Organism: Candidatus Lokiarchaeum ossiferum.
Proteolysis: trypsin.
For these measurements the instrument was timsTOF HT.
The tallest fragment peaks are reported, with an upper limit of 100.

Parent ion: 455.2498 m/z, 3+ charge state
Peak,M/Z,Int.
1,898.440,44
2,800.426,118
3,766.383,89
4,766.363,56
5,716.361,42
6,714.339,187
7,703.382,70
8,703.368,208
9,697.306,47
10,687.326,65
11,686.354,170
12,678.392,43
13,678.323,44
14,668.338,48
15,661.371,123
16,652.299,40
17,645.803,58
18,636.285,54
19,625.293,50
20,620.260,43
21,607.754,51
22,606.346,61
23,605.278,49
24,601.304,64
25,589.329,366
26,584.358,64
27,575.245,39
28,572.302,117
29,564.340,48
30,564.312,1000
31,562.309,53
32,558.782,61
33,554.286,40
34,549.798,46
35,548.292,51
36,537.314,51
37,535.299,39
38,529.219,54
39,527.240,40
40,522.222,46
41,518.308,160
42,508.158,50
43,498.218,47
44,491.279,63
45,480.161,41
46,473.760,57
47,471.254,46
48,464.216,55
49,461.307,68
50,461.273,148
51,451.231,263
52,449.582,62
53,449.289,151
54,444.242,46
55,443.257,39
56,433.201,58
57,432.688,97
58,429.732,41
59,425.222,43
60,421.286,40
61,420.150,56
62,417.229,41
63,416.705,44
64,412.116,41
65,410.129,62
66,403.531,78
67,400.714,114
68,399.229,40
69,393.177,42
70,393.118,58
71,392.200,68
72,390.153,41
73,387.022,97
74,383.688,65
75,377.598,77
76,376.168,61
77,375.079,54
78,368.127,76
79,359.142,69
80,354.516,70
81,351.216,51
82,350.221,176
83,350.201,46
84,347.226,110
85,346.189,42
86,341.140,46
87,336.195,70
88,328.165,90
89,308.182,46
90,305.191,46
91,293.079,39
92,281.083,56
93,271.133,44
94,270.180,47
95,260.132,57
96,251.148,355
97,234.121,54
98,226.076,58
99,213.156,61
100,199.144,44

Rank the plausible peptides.
IHVVDPNQNSLK
Confidence: 99%

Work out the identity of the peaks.
199.144 = VV internal | 251.148 = b2 | 347.226 = y3 | 350.221 = b3 | 392.200 = y7-NH3 2+ | 400.714 = y7 2+ | 443.257 = y4-H2O | 444.242 = y4-NH3 | 449.289 = b4 | 449.582 = precursor-NH3 3+ | 451.231 = HVVD internal | 461.273 = y4 | 548.292 = y10-H2O 2+ | 564.312 = b5 | 572.302 = y5-NH3 | 589.329 = y5 | 661.371 = b6 | 686.354 = y6-NH3 | 703.368 = y6 | 800.426 = y7 | 898.440 = y8-NH3

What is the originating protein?
Gfo/Idh/MocA-like oxidoreductase N-terminal domain-containing protein (NEF87_004344, A0ABY6I026), residues 30 to 41.

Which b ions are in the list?
b2, b3, b4, b5 and b6.

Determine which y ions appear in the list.
y3, y4, y5, y6 and y7.

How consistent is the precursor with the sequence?
Error +1.5 ppm vs. calculated m/z 455.2491.